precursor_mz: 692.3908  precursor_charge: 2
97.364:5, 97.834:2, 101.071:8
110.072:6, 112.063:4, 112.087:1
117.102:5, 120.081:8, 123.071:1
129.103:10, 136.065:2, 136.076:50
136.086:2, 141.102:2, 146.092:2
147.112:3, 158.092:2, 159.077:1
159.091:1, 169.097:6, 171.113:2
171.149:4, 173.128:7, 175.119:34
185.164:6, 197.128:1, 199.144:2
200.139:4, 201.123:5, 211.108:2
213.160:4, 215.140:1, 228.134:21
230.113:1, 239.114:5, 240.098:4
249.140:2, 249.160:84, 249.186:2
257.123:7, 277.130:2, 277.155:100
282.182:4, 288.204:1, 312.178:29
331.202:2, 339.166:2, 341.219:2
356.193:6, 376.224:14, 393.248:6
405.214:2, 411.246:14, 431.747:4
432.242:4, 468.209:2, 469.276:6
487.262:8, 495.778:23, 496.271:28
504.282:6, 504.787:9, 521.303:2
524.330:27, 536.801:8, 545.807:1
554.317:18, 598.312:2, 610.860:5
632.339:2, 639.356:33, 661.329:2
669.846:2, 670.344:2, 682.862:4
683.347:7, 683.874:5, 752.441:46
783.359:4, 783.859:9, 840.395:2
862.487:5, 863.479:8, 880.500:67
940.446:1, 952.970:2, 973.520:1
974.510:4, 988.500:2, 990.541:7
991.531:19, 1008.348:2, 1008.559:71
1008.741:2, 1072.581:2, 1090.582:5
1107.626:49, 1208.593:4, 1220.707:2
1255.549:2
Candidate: YLVQQLDLVHR (0.85); alternatively YLVQQLDIVHR (0.15)
Calculated monoisotopic mass: 1382.7670 Da
Error: +0.0 ppm
Matched intensity: 81%
Bond coverage: 10 of 10
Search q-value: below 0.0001
Source protein: Transcriptional regulator, GntR family (Pden_3944, A1B916)
Location: 135-145
Order taken from the database: none
Fragment ions for the first candidate: 175.119 y1+ | 312.178 y2+ | 411.246 y3+ | 524.330 y4+ | 639.356 y5+ | 752.441 y6+ | 880.500 y7+ | 1008.559 y8+ | 504.787 y8++ | 1107.626 y9+ | 554.317 y9++ | 1220.707 y10+ | 610.860 y10++ | 277.155 b2+ | 376.224 b3+ | 504.282 b4+ | 632.339 b5+ | 158.092 y1-NH3+ | 862.487 y7-H2O+ | 863.479 y7-NH3+ | 431.747 y7-H2O++ | 432.242 y7-NH3++ | 990.541 y8-H2O+ | 991.531 y8-NH3+ | 495.778 y8-H2O++ | 496.271 y8-NH3++ | 545.807 y9-NH3++ | 249.160 a2+ | 683.874 precursor-NH3++ | 185.164 int(LV-CO) | 200.139 int(VQ-CO) | 213.160 int(LV) | 228.134 int(VQ) | 257.123 int(QQ) | 341.219 int(LVQ) | 356.193 int(VQQ) | 469.276 int(LVQQ) | 101.071 Q immonium | 110.072 H immonium | 112.087 R-NH3 immonium | 136.076 Y immonium

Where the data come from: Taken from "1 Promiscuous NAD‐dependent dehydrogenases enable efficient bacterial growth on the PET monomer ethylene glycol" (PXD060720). The origin of the sample is Paracoccus denitrificans SD1. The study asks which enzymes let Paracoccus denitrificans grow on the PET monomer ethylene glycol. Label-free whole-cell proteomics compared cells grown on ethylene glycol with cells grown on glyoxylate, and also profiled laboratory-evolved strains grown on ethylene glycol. The proteins were cleaved with trypsin. Fragmentation by HCD; spectra measured on Orbitrap Exploris 480.